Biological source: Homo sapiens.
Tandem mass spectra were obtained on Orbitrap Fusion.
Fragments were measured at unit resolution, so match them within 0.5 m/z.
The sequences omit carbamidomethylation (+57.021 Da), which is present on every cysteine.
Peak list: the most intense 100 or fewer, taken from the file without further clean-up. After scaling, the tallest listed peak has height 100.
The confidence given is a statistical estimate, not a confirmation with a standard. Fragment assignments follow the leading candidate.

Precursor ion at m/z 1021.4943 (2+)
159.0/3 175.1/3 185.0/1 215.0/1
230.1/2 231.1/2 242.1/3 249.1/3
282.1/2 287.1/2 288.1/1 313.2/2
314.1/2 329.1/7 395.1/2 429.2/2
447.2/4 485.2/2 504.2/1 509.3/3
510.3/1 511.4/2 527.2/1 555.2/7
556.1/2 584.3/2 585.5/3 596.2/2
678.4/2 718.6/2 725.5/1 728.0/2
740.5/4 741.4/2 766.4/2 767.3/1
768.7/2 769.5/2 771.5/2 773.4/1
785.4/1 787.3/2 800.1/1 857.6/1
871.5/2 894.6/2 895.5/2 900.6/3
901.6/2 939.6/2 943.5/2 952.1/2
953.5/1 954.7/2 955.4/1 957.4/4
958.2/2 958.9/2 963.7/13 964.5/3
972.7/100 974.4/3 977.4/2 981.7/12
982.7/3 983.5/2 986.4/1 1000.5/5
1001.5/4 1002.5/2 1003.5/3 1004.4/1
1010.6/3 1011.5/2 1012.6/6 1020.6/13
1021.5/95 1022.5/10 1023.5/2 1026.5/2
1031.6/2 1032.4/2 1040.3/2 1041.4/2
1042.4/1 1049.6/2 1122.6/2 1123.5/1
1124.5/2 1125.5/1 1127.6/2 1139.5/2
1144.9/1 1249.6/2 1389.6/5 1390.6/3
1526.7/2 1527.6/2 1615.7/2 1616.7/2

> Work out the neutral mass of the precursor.
By the relation M = (m/z − 1.00728) × 2, M is 2040.974 Da.

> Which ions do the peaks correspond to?
y1 +R	175.1
y3 +PG	329.1
y5 +PE	555.2
b6	509.3
y8-NH3	974.4
y10-H3PO4	1049.6
y12-H3PO4	1249.6
y18-H3PO4^2	900.6
b15-H3PO4	1389.6
b17-H3PO4	1615.7
a4	231.1
precursor-H3PO4^2	972.7
precursor-H2O^2	1012.6
y5+i	556.1
b15-H3PO4+i	1390.6
b17-H3PO4+i	1616.7

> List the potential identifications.
SGGGLHSVAEGVRLS[+79.9663]PEPGR (almost certain)